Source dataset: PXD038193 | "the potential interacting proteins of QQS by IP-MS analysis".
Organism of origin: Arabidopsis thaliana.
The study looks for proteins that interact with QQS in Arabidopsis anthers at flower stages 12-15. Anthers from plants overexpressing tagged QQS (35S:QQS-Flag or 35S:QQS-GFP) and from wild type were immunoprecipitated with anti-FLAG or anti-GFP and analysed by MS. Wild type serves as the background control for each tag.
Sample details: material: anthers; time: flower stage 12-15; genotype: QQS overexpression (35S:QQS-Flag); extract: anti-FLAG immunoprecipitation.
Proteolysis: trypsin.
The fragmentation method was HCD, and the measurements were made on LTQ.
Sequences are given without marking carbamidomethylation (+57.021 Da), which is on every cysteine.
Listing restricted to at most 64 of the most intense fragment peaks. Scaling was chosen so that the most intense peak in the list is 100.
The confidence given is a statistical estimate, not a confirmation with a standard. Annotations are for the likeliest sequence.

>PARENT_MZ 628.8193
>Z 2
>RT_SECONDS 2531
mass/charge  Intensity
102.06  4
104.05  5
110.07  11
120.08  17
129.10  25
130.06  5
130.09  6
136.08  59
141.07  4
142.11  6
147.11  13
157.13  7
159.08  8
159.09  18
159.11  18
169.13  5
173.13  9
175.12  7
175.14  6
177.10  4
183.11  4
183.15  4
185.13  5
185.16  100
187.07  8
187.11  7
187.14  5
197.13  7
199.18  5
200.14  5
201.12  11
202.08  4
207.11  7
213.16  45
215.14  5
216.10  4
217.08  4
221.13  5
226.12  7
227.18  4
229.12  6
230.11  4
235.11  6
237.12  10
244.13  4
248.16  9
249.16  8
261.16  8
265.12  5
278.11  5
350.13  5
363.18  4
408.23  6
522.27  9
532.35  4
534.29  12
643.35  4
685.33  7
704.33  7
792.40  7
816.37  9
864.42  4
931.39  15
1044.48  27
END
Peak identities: 147.11: y(1) +K | 261.16: y(2) +N | 408.23: y(3) +F | 522.27: y(4) +N | 685.33: y(5) +Y | 816.37: y(6) +M | 931.39: y(7) +D | 1044.48: y(8) +L | 213.16: b(2) +VI | 129.10: y(1)-H2O | 130.09: y(1)-NH3 | 244.13: y(2)-NH3 | 185.16: a(2) | 199.18: internal IL-CO | 201.12: internal LD-CO | 227.18: internal IL | 229.12: internal LD | 278.11: internal YN | 104.05: imm. M | 120.08: imm. F | 136.08: imm. Y
Potential peptides:
#1 VILDMYNFNK (very high, 99%)
Formula: C58H89N13O16S; Monoisotopic mass: 1255.6271 Da; Bonds covered: 8 of 9; Protein match: Berberine bridge enzyme-like 16 (At2g34810, O64745); Position in protein: 130-139; Taxon: Arabidopsis thaliana; Precursor neutral mass: 1255.624 Da